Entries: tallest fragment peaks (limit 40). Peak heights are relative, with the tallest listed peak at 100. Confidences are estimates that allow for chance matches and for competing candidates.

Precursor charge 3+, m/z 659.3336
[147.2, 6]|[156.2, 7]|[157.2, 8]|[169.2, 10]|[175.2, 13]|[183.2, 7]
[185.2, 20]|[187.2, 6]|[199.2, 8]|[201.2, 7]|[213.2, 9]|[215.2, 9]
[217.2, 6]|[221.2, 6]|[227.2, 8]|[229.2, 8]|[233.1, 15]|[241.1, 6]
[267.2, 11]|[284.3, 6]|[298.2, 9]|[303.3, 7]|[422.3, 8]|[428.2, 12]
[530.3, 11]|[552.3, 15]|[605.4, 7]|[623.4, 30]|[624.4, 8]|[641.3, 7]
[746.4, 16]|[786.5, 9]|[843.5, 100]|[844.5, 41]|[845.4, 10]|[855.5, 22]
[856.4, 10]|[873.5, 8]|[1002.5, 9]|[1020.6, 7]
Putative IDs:
1. HEATLAYSFIPSENLAGR | 99%
Monoisotopic mass: 1974.9799 Da; Share of listed intensity explained: 64%; Bond coverage: 10 of 17; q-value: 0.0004; Neutral mass: 1974.979 Da; Residues whose order the peaks leave open: H1-E2, A3-A6, S12-E13, N14-L15, A16-G17
Matched peaks: y1-H2O+ (157.2); y1+ (175.2); y2-NH3+ (215.2); b2+ (267.2); y3+ (303.3); y5+ (530.3); b5+ or y10++ (552.3); b6-H2O+ (605.4); b6+ (623.4); b6+ isotope (624.4); y6-H2O+ (641.3); y7+ (746.4); b7+ (786.5); y8+ (843.5); y8+ isotope (844.5); y16++ or b8-H2O+ (855.5); b8+ (873.5); b9-H2O+ (1002.5); b9+ (1020.6)

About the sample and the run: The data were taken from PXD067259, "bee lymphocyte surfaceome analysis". The origin of the sample is Apis mellifera. Conditions of this sample: material: hemocytes; extract: cell-surface tryptic shaving peptides. Protease: trypsin. Data were collected with HCD fragmentation on Orbitrap Exploris 240. MS2 resolution: low (0.5 m/z tolerance).